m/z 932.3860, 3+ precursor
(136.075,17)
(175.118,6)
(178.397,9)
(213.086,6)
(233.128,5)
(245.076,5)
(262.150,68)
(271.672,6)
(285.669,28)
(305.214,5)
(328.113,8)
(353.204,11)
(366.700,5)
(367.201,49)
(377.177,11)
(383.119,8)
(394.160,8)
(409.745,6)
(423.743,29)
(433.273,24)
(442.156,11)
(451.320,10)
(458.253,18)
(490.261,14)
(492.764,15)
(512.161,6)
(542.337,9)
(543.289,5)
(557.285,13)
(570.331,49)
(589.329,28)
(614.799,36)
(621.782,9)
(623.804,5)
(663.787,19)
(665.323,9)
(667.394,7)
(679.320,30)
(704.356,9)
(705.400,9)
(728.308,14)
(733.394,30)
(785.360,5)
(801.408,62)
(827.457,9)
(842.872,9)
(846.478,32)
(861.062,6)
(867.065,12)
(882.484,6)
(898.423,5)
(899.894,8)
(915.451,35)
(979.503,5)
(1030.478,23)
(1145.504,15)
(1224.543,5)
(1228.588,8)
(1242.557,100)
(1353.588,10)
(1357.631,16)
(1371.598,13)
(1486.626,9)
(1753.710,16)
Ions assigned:
1242.557	y11
262.150	y2
801.408	y7
570.331	b2
367.201	b3(2+)
915.451	y8
846.478	b4
733.394	b3
423.743	b4(2+)
285.669	b2(2+)
589.329	y5
433.273	b1
1030.478	y9
663.787	b8-H3PO4(2+)
458.253	b5-H3PO4(2+)
136.075	imm. Y
1145.504	y10
490.261	y4
728.308	b9-H3PO4(2+)
1371.598	y12
377.177	y3
442.156	PDDN internal
1353.588	y12-H2O
704.356	y6
542.337	a2
1486.626	y13
705.400	a3
621.782	y11(2+)
328.113	PDD internal
213.086	PD internal
175.118	y1
898.423	y8-NH3
1224.543	y11-H2O
245.076	ED internal
305.214	tag ion
Sequence: [+304.2071]-QHYLS[+79.9663]S[+79.9663]EDEPDDNPDVLDSR [99%]
Bonds covered: 17 of 19; Protein match: Biorientation of chromosomes in cell division protein 1-like 1 (BOD1L1, Q8NFC6); Protein's organism: Homo sapiens; Stretches of unproven order: S5-E7

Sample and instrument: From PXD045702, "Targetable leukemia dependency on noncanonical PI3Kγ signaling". Sample: Homo sapiens. Recorded for this sample: extract: phosphopeptide enrichment (Fe-NTA). Proteolysis: trypsin. Fragmentation: HCD; instrument: Orbitrap Fusion Lumos.